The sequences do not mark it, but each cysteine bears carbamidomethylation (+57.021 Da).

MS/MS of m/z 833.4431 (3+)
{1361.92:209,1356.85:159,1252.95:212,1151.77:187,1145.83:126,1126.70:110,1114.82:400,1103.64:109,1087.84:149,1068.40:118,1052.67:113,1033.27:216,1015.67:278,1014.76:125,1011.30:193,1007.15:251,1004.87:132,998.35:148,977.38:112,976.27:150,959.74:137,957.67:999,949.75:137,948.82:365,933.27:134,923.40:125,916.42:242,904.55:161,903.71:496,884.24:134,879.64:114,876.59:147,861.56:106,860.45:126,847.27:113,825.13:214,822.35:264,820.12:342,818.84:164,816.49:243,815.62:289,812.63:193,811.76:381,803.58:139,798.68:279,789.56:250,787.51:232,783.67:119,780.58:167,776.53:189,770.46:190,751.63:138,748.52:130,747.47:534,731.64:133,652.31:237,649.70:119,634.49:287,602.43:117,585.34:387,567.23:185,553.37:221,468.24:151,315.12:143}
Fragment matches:
mz,ion
634.49,y_6
747.47,y_7
903.71,y_9
1145.83,y_11
776.53,y_15++
820.12,y_16++
884.24,y_17++
957.67,y_18++
1007.15,y_19++
585.34,b_6
860.45,b_8
1151.77,b_11
798.68,b_15++
876.59,b_17++
933.27,b_18++
1014.76,y_10-NH3
948.82,y_18-H2O++
789.56,b_15-H2O++
1011.30,b_20-H2O++
748.52,y_7 isotope
904.55,y_9 isotope
Peptide call: TEAALVFQSGFTTNQGVLSSILSK
How sure: 99%
Could also be: none
Formula: C111H180N28O37 | Intensity explained: 43% | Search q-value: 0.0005 | Observed mass: 2497.307 Da

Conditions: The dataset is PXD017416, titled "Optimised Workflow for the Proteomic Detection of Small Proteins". Organism: Bacillus subtilis subsp. subtilis str. 168. Conditions of this sample: strain: 168 trp+; material: cells; extract: Lys-C digest; method: LTQ Orbitrap Elite, CID. Fragmentation technique: CID. Fragments were measured at unit resolution, so match them within 0.5 m/z.